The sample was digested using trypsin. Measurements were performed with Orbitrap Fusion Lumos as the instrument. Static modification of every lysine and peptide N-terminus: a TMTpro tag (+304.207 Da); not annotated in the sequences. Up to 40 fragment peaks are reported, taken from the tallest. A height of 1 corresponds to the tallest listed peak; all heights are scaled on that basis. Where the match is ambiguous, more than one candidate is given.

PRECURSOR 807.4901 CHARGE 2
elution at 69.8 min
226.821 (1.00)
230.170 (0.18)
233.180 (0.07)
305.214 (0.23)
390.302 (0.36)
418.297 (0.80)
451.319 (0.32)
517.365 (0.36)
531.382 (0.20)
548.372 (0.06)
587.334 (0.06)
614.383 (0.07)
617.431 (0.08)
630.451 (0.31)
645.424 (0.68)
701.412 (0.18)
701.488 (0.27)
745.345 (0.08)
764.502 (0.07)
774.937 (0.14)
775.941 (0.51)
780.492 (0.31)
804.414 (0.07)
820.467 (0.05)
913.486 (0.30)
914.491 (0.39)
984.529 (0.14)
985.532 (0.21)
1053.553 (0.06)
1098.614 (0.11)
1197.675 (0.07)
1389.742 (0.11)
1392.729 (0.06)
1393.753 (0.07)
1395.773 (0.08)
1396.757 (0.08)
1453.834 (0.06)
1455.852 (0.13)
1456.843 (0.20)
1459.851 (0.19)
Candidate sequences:
1. IVIAPDSYK (confidence 0.99)
Mods: only the fixed ones
Chemical formula: C63[13C]14H126N12[15N]4O20
Intensity explained: 38%
Bond coverage: 7 of 8
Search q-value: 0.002
Precursor neutral mass: 1612.966 Da
Stretches of unproven order: P5-D6
Interpreted peaks:
226.821 (1.00) "?"
230.170 (0.18) "?"
233.180 (0.07) "?"
305.214 (0.23) "intact tag"
390.302 (0.36) "a(1)"
418.297 (0.80) "b(1)"
451.319 (0.32) "y(1)"
517.365 (0.36) "b(2)"
531.382 (0.20) "?"
548.372 (0.06) "?"
587.334 (0.06) "?"
614.383 (0.07) "y(2)"
617.431 (0.08) "?"
630.451 (0.31) "b(3)"
645.424 (0.68) "?"
701.412 (0.18) "y(3)"
701.488 (0.27) "b(4)"
745.345 (0.08) "?"
764.502 (0.07) "?"
774.937 (0.14) "?"
775.941 (0.51) "?"
780.492 (0.31) "?"
804.414 (0.07) "?"
820.467 (0.05) "?"
913.486 (0.30) "y(5)"
914.491 (0.39) "?"
984.529 (0.14) "y(6)"
985.532 (0.21) "?"
1053.553 (0.06) "?"
1098.614 (0.11) "?"
1197.675 (0.07) "?"
1389.742 (0.11) "?"
1392.729 (0.06) "?"
1393.753 (0.07) "?"
1395.773 (0.08) "?"
1396.757 (0.08) "?"
1453.834 (0.06) "?"
1455.852 (0.13) "?"
1456.843 (0.20) "?"
1459.851 (0.19) "?"